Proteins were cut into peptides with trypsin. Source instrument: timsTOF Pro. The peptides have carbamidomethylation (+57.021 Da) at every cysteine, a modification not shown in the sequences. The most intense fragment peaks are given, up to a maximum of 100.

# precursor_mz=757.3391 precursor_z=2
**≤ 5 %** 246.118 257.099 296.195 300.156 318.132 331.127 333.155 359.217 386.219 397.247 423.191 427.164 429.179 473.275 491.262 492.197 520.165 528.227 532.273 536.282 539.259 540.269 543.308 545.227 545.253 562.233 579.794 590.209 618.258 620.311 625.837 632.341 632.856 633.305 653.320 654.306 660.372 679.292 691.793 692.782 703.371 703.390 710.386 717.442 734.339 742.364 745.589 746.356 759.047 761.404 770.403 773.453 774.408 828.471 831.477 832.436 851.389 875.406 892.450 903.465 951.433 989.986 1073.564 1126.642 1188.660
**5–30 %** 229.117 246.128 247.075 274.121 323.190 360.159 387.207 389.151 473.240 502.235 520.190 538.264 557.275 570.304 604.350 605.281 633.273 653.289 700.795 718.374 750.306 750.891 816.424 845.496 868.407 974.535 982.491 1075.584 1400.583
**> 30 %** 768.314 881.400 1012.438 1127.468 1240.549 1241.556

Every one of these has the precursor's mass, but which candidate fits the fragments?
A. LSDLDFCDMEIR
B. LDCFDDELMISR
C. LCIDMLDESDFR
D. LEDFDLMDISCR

C: LCIDMLDESDFR.

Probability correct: 99%
Ions assigned: 229.117 (internal ID); 246.128 (a2); 247.075 (internal DM); 274.121 (b2); 360.159 (internal IDM); 387.207 (b3); 389.151 (internal CID); 473.240 (internal IDML); 502.235 (b4); 520.190 (internal CIDM); 605.281 (a5); 633.273 (b5); 653.289 (y5); 691.793 (y11-18^2+); 700.795 (y11^2+); 746.356 (b6); 750.306 (y6-18); 768.314 (y6); 881.400 (y7); 1012.438 (y8); 1127.468 (y9); 1240.549 (y10); 1241.556 (y10 13C); 1400.583 (y11)